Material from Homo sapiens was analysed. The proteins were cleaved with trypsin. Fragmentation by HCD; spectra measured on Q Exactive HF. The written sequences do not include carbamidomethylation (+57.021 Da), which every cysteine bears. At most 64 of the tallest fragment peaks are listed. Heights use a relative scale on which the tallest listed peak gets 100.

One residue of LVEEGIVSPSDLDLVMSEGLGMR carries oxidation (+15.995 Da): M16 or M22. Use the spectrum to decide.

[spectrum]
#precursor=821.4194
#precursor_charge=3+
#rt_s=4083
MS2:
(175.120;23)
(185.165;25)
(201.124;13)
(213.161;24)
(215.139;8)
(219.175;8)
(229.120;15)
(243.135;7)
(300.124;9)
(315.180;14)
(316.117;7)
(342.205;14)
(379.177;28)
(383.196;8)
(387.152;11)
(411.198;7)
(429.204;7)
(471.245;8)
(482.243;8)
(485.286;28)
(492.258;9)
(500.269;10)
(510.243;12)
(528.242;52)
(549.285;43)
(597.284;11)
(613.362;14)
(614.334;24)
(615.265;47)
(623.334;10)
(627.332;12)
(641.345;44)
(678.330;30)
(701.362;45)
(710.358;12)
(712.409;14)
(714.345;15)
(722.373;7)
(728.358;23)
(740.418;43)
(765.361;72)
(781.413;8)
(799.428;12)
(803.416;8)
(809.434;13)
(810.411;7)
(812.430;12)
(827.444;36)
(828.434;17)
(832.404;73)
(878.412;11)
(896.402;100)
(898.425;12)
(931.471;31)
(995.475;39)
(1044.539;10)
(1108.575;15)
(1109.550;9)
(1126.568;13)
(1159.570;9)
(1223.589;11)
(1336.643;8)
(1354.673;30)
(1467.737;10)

M22 bears the modification, and the peptide is LVEEGIVSPSDLDLVMSEGLGM[+15.9949]R. Localization to M22 is in line with y5 at 549.285, y6 at 678.330 and y7 at 765.361; localization to M16 is not.

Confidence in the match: 0.99
Fragment ions:
175.120 → y1
185.165 → a2
201.124 → int VE-CO
213.161 → b2
229.120 → int VE
315.180 → y3-CH4SO
316.117 → int EEG
342.205 → b3
379.177 → y3
387.152 → int SPSD
429.204 → int EEGI
471.245 → b4
485.286 → y5-CH4SO
492.258 → y4
549.285 → y5
613.362 → a6
623.334 → b6-H2O
641.345 → b6
678.330 → y6
701.362 → y7-CH4SO
740.418 → b7
765.361 → y7
809.434 → b8-H2O
827.444 → b8
832.404 → y8-CH4SO
896.402 → y8
931.471 → y9-CH4SO
995.475 → y9
1126.568 → b11
1223.589 → y11
1336.643 → y12
1354.673 → b13
1467.737 → b14